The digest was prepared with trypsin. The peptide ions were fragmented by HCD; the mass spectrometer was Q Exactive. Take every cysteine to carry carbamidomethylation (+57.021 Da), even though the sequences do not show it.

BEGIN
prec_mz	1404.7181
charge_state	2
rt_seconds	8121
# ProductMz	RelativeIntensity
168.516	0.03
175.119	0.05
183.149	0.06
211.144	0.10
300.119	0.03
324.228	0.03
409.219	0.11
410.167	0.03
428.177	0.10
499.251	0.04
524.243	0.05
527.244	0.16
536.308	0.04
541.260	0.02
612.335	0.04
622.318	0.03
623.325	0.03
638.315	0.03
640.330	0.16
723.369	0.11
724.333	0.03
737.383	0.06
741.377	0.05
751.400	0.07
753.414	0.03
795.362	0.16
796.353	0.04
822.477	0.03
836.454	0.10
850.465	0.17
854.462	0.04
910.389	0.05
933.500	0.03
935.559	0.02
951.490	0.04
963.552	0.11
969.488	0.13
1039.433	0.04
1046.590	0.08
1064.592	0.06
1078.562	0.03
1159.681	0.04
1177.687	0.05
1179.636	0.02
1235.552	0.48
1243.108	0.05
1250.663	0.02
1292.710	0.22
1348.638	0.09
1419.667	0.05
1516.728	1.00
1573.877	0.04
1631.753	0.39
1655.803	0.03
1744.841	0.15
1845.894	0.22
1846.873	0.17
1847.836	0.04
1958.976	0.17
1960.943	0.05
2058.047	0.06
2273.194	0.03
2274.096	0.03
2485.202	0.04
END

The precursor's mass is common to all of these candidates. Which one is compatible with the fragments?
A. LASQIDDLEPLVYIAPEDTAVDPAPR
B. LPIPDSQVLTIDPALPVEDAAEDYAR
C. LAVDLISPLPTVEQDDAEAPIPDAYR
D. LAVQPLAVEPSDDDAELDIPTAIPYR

Result: B, LPIPDSQVLTIDPALPVEDAAEDYAR.

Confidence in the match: almost certain
Ions assigned: 175.119 y1, 183.149 a2, 211.144 b2, 300.119 internal PDS, 324.228 b3, 409.219 y3, 428.177 internal PDSQ, 524.243 y4, 527.244 internal PDSQV, 536.308 b5, 638.315 internal PIPDSQ, 640.330 internal PDSQVL, 724.333 y6, 751.400 b7, 795.362 y7, 822.477 a8, 850.465 b8, 910.389 y8, 935.559 a9, 963.552 b9, 1039.433 y9, 1046.590 b10-H2O, 1064.592 b10, 1159.681 b11-H2O, 1177.687 b11, 1235.552 y11, 1243.108 y23++, 1292.710 b12, 1348.638 y12, 1419.667 y13, 1516.728 y14, 1573.877 b15, 1631.753 y15, 1744.841 y16, 1845.894 y17, 1958.976 y18, 2058.047 y19, 2485.202 y23